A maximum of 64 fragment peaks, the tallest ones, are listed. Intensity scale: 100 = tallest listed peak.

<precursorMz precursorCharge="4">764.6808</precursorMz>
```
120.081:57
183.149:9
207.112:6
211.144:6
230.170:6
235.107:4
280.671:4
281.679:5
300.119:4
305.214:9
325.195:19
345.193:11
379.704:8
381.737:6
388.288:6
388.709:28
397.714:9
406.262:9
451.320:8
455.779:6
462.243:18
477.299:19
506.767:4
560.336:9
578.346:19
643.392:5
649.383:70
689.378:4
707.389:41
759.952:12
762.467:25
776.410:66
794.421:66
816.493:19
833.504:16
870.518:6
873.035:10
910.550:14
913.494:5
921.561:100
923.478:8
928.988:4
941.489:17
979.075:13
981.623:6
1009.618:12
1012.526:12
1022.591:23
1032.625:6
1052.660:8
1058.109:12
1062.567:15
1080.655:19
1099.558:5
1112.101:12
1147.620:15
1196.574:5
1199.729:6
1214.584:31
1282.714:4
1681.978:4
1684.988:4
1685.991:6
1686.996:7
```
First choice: (+304.21)-TATESFASDPILYRPVAVALDT(-18.01)K(+304.21) - 0.60; else (+304.21)-TATESFASDPILYRPVAVALD(-18.01)TK(+304.21) - 0.30
The fragments leave the site open.
Source protein: Pyruvate kinase PKM (PKM, P14618); Protein's organism: Homo sapiens
Peak labels for the first candidate: 451.32 is y1; 649.38 is y3; 325.20 is y3^2+; 762.47 is y4; 381.74 is y4^2+; 833.50 is y5; 1199.73 is y9; 759.95 is y11^2+; 816.49 is y12^2+; 873.04 is y13^2+; 921.56 is y14^2+; 979.08 is y15^2+; 1022.59 is y16^2+; 1058.11 is y17^2+; 406.26 is b1; 477.30 is b2; 578.35 is b3; 707.39 is b4; 794.42 is b5; 941.49 is b6; 1012.53 is b7; 1099.56 is b8; 1214.58 is b9; 928.99 is b14^2+; 1062.57 is b17^2+; 1112.10 is b18^2+; 1147.62 is b19^2+; 560.34 is b3-18; 689.38 is b4-18; 776.41 is b5-18; 923.48 is b6-18; 1196.57 is b9-18; 913.49 is a6; 183.15 is PI-28 internal; 207.11 is SF-28 internal; 211.14 is PI internal; 235.11 is SF internal; 300.12 is SDP internal; 643.39 is PILYR internal; 120.08 is imm(F); 305.21 is intact tag

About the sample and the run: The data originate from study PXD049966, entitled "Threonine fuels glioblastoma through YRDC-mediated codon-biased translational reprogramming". Species: Homo sapiens. Recorded for this sample: strain: GSC456; material: glioblastoma stem cells; health: glioblastoma; fraction: 04. Enzyme used for proteolysis: trypsin. Acquired on Orbitrap Fusion Lumos with HCD.